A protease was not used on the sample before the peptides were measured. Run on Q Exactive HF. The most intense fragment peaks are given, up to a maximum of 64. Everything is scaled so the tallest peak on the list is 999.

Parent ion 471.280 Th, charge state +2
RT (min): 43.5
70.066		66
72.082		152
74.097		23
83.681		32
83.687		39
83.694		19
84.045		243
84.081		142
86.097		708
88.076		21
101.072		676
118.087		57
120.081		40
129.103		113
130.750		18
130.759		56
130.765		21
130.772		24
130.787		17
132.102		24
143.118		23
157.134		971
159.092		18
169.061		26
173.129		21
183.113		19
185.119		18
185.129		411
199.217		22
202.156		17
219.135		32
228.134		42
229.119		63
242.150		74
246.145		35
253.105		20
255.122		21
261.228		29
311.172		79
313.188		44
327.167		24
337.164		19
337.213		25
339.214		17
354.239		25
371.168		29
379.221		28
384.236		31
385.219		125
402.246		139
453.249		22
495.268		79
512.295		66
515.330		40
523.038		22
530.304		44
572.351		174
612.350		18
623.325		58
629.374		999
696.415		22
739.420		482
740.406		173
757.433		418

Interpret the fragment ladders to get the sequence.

A precursor at m/z 471.280 with charge 2+ means a neutral mass of 940.545 Da.

y ladder, starting at 19.018 for water plus a proton, read from the C-terminus:
y1 118.087: +99.069 = V
y2 246.145: +128.058 = Q
y3 402.246: +156.101 = R
y4 515.330: +113.084 = L/I
y5 572.351: +57.021 = G
y6 629.374: +57.023 = G
y7 757.433: +128.059 = Q
From the end of the y ladder to the whole peptide (MH+): 184.12 = a gap that may be A + L/I (this step gives no order)

In the b series, reading runs from the N-terminus and begins at a proton (1.007):
b2 185.129: +184.122 = a gap that may be A + L/I (this step gives no order)
b3 313.188: +128.059 = Q
b? 696.415: +383.227 = a gap (residues unknown)
Gap between the last b ion and the whole peptide (MH+, less water): 227.13 = a gap that may be A + R, or L/I + N, or Q + V (this step gives no order)

Combined: [184.122 Da]QGGLRQV. These steps give only the mass of each gap. Any L could be I.

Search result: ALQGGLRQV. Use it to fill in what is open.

184.122: AL, 184.121 by calculation
The peptide's calculated mass is 940.545 Da.

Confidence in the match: firm, 99%
Fragment assignments:
mz,ion
629.374,y6
157.134,a2
86.097,imm L/I
101.072,imm Q
757.433,y7
185.129,b2
84.045,imm Q-NH3
572.351,y5
740.406,y7-NH3
72.082,imm V
402.246,y3
385.219,y3-NH3
242.150,internal-LQ
229.119,y2-NH3
118.087,y1
313.188,b3
228.134,y2-H2O
515.330,y4
246.145,y2
384.236,y3-H2O
379.221,y7++
696.415,b7
612.350,y6-NH3